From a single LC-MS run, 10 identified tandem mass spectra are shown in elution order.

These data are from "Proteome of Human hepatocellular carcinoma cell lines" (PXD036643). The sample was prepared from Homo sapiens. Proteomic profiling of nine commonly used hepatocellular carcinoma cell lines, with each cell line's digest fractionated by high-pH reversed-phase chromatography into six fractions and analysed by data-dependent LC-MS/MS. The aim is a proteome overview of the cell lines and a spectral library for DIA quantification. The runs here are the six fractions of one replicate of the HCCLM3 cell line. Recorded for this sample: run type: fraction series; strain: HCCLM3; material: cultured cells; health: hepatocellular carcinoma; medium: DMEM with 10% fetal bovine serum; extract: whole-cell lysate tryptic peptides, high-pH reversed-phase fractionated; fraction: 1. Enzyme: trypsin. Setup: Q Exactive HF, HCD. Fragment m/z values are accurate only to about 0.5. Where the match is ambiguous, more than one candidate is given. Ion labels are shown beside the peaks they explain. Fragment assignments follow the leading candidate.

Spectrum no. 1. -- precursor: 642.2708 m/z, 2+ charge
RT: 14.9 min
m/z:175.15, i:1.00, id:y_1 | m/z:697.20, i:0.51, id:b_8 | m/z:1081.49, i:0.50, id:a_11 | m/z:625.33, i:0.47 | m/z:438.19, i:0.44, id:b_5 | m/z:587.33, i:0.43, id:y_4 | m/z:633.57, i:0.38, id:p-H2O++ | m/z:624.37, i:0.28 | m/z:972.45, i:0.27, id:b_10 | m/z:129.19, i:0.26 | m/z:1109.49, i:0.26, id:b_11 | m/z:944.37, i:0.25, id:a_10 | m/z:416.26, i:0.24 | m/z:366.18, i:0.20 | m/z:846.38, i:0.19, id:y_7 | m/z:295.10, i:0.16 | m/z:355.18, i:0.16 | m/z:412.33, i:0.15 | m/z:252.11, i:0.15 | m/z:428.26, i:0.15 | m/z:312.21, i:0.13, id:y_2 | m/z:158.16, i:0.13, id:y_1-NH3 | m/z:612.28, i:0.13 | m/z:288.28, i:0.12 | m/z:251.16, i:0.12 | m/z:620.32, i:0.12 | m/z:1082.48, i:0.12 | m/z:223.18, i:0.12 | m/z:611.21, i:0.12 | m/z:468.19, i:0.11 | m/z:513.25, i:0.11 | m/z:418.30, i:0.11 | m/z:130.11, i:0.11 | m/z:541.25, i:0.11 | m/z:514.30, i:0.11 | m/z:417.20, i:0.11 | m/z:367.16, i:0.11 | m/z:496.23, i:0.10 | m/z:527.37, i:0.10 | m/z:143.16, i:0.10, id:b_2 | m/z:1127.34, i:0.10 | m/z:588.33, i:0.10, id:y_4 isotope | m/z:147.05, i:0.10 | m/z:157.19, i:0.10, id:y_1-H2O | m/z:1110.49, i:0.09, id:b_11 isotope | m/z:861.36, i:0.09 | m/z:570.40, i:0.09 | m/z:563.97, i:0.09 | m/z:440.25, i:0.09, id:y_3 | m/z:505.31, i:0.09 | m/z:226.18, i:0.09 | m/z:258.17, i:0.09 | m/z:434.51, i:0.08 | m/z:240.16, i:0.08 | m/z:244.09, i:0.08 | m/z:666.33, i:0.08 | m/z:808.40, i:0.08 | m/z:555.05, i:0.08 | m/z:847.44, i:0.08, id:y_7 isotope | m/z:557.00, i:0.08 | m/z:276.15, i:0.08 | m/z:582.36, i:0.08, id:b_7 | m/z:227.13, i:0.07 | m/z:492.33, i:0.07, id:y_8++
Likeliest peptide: AAGTDGSDFQHR and a sodium ion in place of a proton (+21.982 Da), position not fixed by the fragments
Probability correct: 0.90
Also possible: n/a
Protein's organism: Homo sapiens

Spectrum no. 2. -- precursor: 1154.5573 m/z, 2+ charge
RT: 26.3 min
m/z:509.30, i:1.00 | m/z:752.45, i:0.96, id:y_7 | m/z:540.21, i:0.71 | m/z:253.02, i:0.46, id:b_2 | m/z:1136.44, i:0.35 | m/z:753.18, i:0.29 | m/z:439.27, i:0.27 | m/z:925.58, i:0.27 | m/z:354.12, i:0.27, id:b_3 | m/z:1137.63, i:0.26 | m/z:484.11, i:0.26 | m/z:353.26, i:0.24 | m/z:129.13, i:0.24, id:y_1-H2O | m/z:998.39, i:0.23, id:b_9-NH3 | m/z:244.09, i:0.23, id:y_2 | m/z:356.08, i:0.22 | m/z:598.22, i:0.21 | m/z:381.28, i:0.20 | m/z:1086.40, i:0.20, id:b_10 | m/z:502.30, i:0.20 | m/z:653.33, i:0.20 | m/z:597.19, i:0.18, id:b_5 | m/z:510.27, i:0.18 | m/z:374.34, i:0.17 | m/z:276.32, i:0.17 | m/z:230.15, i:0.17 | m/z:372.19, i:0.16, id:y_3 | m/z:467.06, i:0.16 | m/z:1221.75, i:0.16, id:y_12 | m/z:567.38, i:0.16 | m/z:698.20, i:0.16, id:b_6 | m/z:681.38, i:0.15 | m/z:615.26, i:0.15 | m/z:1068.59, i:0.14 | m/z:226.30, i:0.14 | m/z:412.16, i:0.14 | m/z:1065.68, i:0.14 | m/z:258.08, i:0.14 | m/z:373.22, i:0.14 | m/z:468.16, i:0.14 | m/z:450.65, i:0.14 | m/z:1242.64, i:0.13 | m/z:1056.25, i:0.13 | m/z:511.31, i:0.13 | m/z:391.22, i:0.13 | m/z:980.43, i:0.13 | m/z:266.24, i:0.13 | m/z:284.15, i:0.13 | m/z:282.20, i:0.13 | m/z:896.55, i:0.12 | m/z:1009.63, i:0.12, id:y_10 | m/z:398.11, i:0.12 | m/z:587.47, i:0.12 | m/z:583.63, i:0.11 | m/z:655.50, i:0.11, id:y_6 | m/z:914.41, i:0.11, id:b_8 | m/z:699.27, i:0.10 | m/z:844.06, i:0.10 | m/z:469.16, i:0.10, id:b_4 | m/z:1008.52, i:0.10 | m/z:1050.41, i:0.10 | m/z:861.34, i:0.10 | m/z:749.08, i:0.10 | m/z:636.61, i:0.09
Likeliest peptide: DHTDQTSETAPDASVPPSVKPK at M+1
Probability correct: 0.99
Also possible: n/a
PTMs: none | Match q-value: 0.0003 | Protein's organism: Homo sapiens | Stretches of unproven order: D1-H2, S7-E8, T9-A10, P11-D12, A13-V15, P17-V19, P21-K22

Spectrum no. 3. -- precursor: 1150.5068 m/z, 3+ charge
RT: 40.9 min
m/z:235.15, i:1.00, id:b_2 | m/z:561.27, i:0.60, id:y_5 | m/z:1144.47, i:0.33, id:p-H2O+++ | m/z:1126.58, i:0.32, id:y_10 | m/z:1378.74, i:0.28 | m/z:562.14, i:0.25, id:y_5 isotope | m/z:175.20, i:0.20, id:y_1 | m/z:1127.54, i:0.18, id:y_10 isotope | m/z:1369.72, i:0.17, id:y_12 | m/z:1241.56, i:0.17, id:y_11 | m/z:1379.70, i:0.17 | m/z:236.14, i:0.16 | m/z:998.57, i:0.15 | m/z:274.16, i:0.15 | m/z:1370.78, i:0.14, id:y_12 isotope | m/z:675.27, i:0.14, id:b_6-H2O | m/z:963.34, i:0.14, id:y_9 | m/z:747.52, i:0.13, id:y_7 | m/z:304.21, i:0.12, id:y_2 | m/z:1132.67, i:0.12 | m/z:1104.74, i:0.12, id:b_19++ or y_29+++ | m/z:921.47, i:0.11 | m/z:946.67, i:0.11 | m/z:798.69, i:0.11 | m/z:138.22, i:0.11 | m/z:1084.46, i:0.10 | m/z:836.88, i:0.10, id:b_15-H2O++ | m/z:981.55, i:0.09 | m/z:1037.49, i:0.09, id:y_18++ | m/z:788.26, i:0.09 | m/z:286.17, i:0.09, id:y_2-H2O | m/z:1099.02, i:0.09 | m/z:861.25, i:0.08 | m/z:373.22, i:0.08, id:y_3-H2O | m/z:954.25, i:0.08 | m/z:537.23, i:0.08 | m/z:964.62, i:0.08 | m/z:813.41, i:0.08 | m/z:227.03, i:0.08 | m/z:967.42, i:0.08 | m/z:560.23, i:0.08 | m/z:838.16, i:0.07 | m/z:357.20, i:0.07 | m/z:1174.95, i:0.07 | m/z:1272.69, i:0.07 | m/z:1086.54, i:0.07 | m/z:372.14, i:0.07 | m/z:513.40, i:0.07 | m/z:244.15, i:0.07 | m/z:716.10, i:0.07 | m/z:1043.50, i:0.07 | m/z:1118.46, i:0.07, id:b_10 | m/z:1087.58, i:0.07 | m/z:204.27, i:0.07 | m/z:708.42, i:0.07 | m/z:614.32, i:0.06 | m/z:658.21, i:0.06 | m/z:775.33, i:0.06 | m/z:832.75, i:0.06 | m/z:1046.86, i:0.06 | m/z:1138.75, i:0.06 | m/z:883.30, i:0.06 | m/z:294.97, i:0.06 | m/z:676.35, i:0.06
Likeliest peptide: HPSQQDTRPAEQSLDMEEKDYSEADGLSER at M+1
Probability correct: 0.90
Also possible: n/a
PTMs: none | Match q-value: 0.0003 | Protein's organism: Homo sapiens | Stretches of unproven order: H1-P2, S3-A10, E11-Q12, S13-E18, S22-E23, A24-D25, G26-S28

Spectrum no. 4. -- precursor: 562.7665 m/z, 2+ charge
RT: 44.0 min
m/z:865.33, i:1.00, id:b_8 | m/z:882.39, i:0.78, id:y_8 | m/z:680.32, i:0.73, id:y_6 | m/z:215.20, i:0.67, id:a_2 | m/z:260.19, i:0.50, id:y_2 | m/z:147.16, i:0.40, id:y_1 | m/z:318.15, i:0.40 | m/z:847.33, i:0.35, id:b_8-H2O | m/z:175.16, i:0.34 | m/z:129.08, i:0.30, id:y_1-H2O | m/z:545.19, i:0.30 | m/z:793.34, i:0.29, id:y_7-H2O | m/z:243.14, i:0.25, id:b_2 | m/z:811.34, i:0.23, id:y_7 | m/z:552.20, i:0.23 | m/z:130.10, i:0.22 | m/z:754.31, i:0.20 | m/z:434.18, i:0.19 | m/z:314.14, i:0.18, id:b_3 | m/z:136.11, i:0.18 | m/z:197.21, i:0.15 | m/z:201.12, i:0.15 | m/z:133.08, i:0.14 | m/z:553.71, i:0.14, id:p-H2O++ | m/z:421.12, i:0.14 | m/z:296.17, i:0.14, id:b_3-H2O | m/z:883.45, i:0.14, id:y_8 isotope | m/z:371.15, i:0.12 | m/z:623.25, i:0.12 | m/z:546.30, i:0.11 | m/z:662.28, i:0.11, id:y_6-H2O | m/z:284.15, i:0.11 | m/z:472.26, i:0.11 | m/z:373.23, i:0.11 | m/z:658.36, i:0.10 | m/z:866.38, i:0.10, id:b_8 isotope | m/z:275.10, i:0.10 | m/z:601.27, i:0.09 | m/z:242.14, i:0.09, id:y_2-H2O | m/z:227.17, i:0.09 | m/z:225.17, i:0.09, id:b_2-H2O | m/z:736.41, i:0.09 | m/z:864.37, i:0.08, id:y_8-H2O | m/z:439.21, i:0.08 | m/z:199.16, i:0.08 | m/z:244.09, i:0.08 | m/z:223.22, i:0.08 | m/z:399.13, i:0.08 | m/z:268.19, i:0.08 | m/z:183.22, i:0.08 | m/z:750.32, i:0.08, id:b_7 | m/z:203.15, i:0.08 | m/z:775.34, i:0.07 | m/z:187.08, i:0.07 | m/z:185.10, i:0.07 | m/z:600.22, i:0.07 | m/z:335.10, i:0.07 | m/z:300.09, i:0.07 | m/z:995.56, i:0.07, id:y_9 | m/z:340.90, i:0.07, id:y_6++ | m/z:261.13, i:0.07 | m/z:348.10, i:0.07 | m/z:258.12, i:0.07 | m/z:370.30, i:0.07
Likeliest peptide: ELAMPGEDLK with a sodium ion in place of a proton (+21.982 Da); the site is not settled
Probability correct: 0.90
Also possible: n/a
Protein's organism: Homo sapiens

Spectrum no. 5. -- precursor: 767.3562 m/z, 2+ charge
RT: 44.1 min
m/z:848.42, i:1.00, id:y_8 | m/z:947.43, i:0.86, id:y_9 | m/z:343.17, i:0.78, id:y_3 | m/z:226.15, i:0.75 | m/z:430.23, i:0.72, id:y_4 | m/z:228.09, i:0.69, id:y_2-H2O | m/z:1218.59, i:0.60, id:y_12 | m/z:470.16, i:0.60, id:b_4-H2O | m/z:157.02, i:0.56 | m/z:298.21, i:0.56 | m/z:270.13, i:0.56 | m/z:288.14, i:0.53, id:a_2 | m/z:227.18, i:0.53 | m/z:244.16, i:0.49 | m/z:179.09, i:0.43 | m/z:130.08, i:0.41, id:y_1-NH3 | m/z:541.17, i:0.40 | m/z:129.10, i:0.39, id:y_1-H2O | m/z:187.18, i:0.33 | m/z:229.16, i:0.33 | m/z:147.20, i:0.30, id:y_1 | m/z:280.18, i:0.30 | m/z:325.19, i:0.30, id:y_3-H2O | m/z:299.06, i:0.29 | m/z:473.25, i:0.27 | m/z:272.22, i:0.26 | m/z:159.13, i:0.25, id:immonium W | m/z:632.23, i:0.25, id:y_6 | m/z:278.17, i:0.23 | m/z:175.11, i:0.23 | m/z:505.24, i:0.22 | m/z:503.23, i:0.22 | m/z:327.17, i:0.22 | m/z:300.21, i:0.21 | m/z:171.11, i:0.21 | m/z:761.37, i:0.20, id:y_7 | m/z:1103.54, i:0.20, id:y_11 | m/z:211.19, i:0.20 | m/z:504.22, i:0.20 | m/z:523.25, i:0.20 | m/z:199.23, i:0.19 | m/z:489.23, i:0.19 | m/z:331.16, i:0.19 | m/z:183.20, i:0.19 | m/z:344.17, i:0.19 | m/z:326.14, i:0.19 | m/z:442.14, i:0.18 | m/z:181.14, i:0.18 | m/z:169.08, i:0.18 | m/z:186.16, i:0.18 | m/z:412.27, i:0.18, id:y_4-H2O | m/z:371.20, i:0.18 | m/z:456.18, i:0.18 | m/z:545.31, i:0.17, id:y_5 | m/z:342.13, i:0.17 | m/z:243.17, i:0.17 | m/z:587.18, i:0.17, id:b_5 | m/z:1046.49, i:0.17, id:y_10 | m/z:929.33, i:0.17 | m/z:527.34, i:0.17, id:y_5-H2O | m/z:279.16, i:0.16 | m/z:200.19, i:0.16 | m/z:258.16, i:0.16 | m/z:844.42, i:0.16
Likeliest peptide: EWN[Deamidated]GVVSESDSPVK
Probability correct: 0.98
Also possible: n/a
PTMs: deamidation on N3 | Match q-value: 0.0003 | Protein's organism: Homo sapiens | Stretches of unproven order: E1-W2, P12-V13

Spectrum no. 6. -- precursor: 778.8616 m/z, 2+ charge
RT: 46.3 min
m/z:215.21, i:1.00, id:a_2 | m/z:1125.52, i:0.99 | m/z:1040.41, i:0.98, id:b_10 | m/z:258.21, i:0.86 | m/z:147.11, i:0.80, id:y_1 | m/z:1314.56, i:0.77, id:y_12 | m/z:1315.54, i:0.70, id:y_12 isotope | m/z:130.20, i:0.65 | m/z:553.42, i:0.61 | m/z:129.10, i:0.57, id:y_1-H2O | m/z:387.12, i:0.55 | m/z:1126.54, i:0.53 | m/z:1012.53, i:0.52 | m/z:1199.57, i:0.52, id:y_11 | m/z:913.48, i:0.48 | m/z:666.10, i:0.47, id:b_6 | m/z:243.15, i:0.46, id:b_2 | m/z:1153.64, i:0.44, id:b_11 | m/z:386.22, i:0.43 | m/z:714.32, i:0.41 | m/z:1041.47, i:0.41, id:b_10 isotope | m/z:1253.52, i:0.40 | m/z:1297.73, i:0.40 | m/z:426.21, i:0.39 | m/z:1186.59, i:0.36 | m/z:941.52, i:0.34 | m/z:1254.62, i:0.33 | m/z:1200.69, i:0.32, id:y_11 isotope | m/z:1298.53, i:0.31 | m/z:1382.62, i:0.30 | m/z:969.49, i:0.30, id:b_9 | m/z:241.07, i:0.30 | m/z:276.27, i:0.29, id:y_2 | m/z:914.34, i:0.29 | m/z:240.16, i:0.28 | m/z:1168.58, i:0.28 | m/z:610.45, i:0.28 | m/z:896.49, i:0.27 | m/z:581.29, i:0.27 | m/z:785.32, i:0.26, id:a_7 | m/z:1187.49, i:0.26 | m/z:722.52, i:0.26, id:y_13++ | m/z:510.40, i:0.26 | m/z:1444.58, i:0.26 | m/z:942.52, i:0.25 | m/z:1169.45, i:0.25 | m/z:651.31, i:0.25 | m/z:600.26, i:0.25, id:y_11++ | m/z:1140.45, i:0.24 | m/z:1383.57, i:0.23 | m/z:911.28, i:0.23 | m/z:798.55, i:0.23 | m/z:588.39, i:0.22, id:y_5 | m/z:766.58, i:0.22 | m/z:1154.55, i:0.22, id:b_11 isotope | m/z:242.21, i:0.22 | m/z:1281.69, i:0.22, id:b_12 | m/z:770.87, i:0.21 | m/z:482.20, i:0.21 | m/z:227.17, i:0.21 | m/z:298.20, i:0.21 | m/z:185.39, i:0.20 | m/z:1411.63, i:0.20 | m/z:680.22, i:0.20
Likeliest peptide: IEDGNDFGVAIQEK and a sodium ion in place of a proton (+21.982 Da), position not fixed by the fragments
Probability correct: 0.90
Also possible: n/a
Protein's organism: Homo sapiens

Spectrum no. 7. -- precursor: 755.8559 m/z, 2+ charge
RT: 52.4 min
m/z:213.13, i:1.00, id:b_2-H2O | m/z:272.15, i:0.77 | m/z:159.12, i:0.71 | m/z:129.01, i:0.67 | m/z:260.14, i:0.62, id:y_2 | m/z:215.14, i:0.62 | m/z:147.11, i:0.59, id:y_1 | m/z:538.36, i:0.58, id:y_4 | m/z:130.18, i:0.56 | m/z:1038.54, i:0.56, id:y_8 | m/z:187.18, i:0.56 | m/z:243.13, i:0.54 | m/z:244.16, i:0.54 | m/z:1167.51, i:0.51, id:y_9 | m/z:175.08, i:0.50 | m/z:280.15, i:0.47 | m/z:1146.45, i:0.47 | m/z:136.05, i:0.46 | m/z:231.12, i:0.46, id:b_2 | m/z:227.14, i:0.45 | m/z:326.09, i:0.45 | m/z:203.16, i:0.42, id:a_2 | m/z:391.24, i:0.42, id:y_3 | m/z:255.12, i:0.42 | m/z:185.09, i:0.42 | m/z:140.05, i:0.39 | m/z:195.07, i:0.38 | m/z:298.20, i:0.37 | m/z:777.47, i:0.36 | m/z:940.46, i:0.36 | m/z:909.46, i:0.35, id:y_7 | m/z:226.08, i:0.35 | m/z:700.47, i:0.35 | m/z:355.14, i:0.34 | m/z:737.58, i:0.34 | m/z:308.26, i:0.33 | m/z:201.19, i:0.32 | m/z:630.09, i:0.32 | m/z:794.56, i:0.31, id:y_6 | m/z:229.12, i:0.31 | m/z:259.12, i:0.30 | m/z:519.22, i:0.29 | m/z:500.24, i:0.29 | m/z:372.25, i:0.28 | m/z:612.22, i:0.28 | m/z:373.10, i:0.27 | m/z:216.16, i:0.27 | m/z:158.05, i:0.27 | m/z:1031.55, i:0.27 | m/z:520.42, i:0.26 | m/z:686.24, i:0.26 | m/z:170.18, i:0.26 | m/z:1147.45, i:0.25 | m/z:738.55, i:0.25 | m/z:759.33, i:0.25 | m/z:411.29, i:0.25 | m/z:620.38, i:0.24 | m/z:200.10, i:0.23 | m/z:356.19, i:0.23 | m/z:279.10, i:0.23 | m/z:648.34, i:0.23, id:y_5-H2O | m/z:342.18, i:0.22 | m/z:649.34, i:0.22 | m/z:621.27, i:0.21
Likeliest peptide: ETLEEDQQFMLK
Probability correct: 0.99
Also possible: n/a
PTMs: none | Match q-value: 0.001 | Protein's organism: Homo sapiens | Stretches of unproven order: E1-T2

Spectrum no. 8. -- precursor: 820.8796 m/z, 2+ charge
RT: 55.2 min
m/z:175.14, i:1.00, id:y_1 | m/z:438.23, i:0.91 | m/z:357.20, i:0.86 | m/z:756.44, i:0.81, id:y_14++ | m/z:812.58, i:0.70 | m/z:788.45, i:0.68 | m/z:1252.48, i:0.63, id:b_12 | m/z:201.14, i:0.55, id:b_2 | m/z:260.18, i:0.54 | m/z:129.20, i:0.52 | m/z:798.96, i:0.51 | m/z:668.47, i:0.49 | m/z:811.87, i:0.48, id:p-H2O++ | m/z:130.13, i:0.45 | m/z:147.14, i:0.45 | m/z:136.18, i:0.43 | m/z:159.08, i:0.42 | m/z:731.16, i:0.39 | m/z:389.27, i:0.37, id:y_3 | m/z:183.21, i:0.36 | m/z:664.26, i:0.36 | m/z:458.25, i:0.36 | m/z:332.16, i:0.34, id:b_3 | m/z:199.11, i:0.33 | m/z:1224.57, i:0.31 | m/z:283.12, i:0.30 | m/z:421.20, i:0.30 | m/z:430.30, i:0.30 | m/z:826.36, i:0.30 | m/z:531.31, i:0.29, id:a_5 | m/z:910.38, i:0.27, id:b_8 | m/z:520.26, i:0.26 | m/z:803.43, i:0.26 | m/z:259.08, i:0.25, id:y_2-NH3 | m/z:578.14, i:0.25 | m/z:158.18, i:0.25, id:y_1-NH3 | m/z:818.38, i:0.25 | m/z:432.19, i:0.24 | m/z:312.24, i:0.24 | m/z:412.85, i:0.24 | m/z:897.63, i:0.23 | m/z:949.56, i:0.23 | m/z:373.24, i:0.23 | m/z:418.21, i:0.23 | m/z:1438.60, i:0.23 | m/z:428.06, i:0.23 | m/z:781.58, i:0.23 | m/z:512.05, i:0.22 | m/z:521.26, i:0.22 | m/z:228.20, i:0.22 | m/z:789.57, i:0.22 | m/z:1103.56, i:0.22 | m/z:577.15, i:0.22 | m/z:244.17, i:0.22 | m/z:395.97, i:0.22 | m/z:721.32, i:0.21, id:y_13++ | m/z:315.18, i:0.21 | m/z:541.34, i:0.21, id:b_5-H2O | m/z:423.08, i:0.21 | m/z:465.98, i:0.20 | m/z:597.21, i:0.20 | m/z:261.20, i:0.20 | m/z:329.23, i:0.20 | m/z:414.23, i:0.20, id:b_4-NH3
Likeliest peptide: EAMVQAEEAAAEITR, carrying a sodium ion in place of a proton (+21.982 Da) at an undetermined site
Probability correct: 0.90
Also possible: n/a
Protein's organism: Homo sapiens

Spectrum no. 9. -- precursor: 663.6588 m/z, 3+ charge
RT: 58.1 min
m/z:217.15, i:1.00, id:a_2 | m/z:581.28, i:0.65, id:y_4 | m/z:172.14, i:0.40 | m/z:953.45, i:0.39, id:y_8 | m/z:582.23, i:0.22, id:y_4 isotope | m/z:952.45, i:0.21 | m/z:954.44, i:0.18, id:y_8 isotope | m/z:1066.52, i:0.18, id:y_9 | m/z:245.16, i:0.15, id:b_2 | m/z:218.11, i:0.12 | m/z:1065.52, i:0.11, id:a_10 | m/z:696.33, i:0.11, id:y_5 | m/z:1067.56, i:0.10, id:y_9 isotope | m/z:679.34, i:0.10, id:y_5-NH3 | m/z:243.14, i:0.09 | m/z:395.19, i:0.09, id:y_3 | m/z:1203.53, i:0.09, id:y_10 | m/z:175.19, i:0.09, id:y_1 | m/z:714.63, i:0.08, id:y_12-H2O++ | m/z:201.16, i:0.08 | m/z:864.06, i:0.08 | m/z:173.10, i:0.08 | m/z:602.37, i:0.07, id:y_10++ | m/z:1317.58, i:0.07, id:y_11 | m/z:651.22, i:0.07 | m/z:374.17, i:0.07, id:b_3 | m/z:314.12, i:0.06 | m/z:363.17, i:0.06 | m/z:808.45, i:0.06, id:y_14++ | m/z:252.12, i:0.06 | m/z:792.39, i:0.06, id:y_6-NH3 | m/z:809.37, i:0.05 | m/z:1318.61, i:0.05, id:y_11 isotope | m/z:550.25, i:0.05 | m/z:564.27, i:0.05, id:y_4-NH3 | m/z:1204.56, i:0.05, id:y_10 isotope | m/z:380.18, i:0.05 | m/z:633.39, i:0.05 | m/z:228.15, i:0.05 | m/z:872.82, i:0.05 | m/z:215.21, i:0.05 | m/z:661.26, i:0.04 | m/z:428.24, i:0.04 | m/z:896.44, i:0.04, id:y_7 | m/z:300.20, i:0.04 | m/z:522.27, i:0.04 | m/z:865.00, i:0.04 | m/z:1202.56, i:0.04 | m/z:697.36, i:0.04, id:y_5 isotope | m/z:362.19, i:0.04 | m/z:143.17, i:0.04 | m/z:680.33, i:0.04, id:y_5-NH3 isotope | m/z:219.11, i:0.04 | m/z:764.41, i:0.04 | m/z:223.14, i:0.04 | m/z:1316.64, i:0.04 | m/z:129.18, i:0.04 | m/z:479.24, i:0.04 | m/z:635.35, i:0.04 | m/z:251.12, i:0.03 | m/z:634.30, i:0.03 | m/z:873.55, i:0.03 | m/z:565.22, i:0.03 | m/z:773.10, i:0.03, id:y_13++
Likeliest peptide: MIEAVQNHIGSLN[Deamidated]WGYR
Probability correct: 0.90
Also possible: n/a
PTMs: deamidation on N13 | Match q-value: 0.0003 | Protein's organism: Homo sapiens | Stretches of unproven order: M1-I2, V5-Q6, S11-L12, G15-Y16

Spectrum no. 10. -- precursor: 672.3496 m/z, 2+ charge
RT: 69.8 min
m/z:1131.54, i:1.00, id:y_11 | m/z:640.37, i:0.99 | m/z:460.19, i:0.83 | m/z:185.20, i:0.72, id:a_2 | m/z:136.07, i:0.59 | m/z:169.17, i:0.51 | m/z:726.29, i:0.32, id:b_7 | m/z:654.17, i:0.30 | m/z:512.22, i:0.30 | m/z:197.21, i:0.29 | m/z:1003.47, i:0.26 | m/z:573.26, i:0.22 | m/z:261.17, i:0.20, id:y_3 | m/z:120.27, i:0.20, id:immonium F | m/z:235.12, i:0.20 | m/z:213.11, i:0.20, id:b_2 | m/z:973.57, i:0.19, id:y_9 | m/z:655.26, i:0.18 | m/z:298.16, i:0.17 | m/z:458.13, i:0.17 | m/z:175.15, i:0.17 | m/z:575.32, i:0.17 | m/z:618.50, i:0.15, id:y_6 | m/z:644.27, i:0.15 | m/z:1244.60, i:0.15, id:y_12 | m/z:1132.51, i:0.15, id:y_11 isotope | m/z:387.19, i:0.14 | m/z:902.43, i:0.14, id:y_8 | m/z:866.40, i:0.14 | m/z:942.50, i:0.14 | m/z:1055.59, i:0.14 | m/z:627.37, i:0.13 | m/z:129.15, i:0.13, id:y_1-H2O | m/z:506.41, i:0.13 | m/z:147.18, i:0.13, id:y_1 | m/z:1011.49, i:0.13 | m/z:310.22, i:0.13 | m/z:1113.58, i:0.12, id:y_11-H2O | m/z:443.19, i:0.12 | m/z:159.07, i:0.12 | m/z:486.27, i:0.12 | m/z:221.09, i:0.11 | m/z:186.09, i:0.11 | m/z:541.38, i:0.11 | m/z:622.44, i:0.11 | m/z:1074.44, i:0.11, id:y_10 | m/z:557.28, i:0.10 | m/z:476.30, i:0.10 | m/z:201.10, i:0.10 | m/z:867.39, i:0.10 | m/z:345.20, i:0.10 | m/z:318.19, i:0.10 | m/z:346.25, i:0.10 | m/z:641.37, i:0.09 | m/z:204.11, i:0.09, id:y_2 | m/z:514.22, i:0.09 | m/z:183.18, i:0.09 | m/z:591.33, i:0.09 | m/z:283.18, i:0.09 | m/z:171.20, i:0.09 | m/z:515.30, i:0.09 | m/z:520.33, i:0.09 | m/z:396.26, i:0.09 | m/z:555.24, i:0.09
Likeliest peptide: VLGTAFDPFLGGK and a sodium ion in place of a proton (+21.982 Da), position not fixed by the fragments
Probability correct: 0.90
Also possible: n/a
Protein's organism: Homo sapiens